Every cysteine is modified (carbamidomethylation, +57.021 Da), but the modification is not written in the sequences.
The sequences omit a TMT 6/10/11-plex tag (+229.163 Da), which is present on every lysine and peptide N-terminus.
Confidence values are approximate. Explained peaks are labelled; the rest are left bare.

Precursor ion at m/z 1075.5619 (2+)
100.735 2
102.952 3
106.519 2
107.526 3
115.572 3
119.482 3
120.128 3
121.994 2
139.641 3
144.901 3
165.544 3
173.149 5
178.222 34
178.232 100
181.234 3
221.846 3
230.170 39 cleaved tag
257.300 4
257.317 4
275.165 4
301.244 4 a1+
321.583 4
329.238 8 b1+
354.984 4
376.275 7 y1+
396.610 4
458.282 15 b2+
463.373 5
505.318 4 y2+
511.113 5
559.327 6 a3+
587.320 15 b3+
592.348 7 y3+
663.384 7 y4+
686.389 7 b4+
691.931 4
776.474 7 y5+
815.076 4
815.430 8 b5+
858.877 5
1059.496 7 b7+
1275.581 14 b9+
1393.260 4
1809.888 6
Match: VEEVEEDSEVLASEK (0.99)
Error: +2.3 ppm
Intensity explained: 40%
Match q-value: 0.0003
From protein: A-kinase anchor protein 12 (Akap12, Q5QD51)
Position in protein: 1052-1066
Stretches of unproven order: E6-D7, S8-E9

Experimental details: The sample was sourced from Rattus norvegicus. Proteins were subjected to digestion with trypsin. The fragmentation method was HCD, and the measurements were made on Q Exactive.